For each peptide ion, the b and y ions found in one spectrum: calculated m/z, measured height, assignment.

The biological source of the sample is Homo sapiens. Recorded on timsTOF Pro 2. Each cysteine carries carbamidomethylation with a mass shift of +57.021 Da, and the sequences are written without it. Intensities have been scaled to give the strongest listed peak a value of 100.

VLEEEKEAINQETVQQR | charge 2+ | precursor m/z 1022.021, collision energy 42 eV
BEGIN PEAKS
303.178 (Intensität 72) (y2)
431.236 (Intensität 87) (y3)
471.245 (Intensität 72) (b4)
530.305 (Intensität 69) (y4)
600.288 (Intensität 100) (b5)
631.352 (Intensität 51) (y5)
728.383 (Intensität 33) (b6)
760.395 (Intensität 43) (y6)
857.425 (Intensität 13) (b7)
888.453 (Intensität 69) (y7)
928.462 (Intensität 13) (b8)
1002.496 (Intensität 48) (y8)
1041.546 (Intensität 52) (b9)
1115.580 (Intensität 46) (y9)
1155.589 (Intensität 13) (b10)
1283.648 (Intensität 54) (b11)
1315.660 (Intensität 34) (y11)
1412.690 (Intensität 12) (b12)
1443.755 (Intensität 77) (y12)
END PEAKS

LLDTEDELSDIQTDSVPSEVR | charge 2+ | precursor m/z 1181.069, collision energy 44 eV
BEGIN PEAKS
342.202 (Intensität 44) (b3)
443.250 (Intensität 51) (b4)
490.262 (Intensität 44) (y4)
572.293 (Intensität 21) (b5)
587.315 (Intensität 100) (y5)
686.383 (Intensität 36) (y6)
687.320 (Intensität 9) (b6)
773.415 (Intensität 36) (y7)
816.362 (Intensität 40) (b7)
888.442 (Intensität 24) (y8)
929.446 (Intensität 57) (b8)
989.490 (Intensität 36) (y9)
1016.478 (Intensität 58) (b9)
1117.548 (Intensität 44) (y10)
1131.505 (Intensität 9) (b10)
1230.632 (Intensität 9) (y11)
1244.589 (Intensität 41) (b11)
1345.659 (Intensität 40) (y12)
1372.648 (Intensität 36) (b12)
1432.691 (Intensität 37) (y13)
1588.722 (Intensität 47) (b14)
END PEAKS

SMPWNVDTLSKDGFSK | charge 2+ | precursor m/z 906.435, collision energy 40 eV
BEGIN PEAKS
219.080 (Intensität 62) (b2)
316.133 (Intensität 32) (b3)
438.235 (Intensität 100) (y4)
502.212 (Intensität 57) (b4)
616.255 (Intensität 34) (b5)
681.357 (Intensität 48) (y6)
715.323 (Intensität 9) (b6)
768.389 (Intensität 34) (y7)
881.473 (Intensität 45) (y8)
982.520 (Intensität 28) (y9)
1044.482 (Intensität 54) (b9)
1097.547 (Intensität 9) (y10)
1196.616 (Intensität 9) (y11)
1259.609 (Intensität 27) (b11)
1310.659 (Intensität 16) (y12)
1431.657 (Intensität 34) (b13)
1593.791 (Intensität 44) (y14)
END PEAKS

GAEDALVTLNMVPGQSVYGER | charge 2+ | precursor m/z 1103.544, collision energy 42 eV
BEGIN PEAKS
361.183 (Intensität 15) (y3)
373.135 (Intensität 27) (b4)
524.246 (Intensität 29) (y4)
557.257 (Intensität 65) (b6)
623.315 (Intensität 21) (y5)
656.325 (Intensität 35) (b7)
710.347 (Intensität 48) (y6)
757.373 (Intensität 40) (b8)
838.405 (Intensität 28) (y7)
870.457 (Intensität 33) (b9)
895.427 (Intensität 17) (y8)
984.500 (Intensität 26) (b10)
992.480 (Intensität 100) (y9)
1091.548 (Intensität 45) (y10)
1115.540 (Intensität 19) (b11)
1214.609 (Intensität 25) (b12)
1222.589 (Intensität 6) (y11)
1336.631 (Intensität 30) (y12)
1449.715 (Intensität 20) (y13)
1550.763 (Intensität 23) (y14)
END PEAKS

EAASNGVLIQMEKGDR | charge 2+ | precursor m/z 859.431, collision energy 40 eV
BEGIN PEAKS
347.167 (Intensität 62) (y3)
475.262 (Intensität 77) (y4)
530.221 (Intensität 68) (b6)
604.305 (Intensität 70) (y5)
629.289 (Intensität 100) (b7)
735.345 (Intensität 35) (y6)
742.373 (Intensität 39) (b8)
855.457 (Intensität 32) (b9)
863.404 (Intensität 73) (y7)
976.488 (Intensität 73) (y8)
983.516 (Intensität 56) (b10)
1089.572 (Intensität 74) (y9)
1188.641 (Intensität 50) (y10)
1245.662 (Intensität 76) (y11)
1446.737 (Intensität 44) (y13)
1543.742 (Intensität 15) (b15)
END PEAKS

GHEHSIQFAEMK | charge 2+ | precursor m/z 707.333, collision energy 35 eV
BEGIN PEAKS
278.153 (Intensität 33) (y2)
324.130 (Intensität 83) (b3)
407.196 (Intensität 49) (y3)
461.189 (Intensität 48) (b4)
548.221 (Intensität 100) (b5)
625.301 (Intensität 51) (y5)
661.305 (Intensität 42) (b6)
789.364 (Intensität 77) (b7)
866.444 (Intensität 51) (y7)
953.476 (Intensität 48) (y8)
1007.469 (Intensität 40) (b9)
1090.535 (Intensität 22) (y9)
1136.512 (Intensität 40) (b10)
1219.578 (Intensität 51) (y10)
END PEAKS

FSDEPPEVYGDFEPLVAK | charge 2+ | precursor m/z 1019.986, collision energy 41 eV
BEGIN PEAKS
218.150 (Intensität 52) (y2)
479.177 (Intensität 100) (b4)
527.355 (Intensität 64) (y5)
576.230 (Intensität 38) (b5)
656.398 (Intensität 19) (y6)
673.283 (Intensität 19) (b6)
802.325 (Intensität 16) (b7)
901.394 (Intensität 52) (b8)
918.493 (Intensität 7) (y8)
975.515 (Intensität 54) (y9)
1064.457 (Intensität 87) (b9)
1138.578 (Intensität 17) (y10)
1463.742 (Intensität 36) (y13)
1512.617 (Intensität 44) (b13)
END PEAKS

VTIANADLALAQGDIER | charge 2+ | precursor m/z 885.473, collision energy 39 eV
BEGIN PEAKS
304.162 (Intensität 63) (y2)
314.207 (Intensität 75) (b3)
385.245 (Intensität 28) (b4)
499.287 (Intensität 75) (b5)
532.273 (Intensität 92) (y4)
570.325 (Intensität 67) (b6)
589.294 (Intensität 78) (y5)
685.352 (Intensität 76) (b7)
717.353 (Intensität 79) (y6)
788.390 (Intensität 95) (y7)
798.436 (Intensität 53) (b8)
869.473 (Intensität 49) (b9)
901.474 (Intensität 100) (y8)
972.511 (Intensität 85) (y9)
982.557 (Intensität 48) (b10)
1053.594 (Intensität 36) (b11)
1085.595 (Intensität 82) (y10)
1181.652 (Intensität 46) (b12)
1200.622 (Intensität 48) (y11)
1271.659 (Intensität 62) (y12)
1353.701 (Intensität 28) (b14)
1385.702 (Intensität 48) (y13)
1456.739 (Intensität 64) (y14)
END PEAKS

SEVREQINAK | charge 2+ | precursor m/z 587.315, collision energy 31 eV
BEGIN PEAKS
472.251 (Intensität 37) (b4)
729.353 (Intensität 45) (b6)
842.437 (Intensität 100) (b7)
858.479 (Intensität 11) (y7)
956.480 (Intensität 74) (b8)
1027.517 (Intensität 57) (b9)
END PEAKS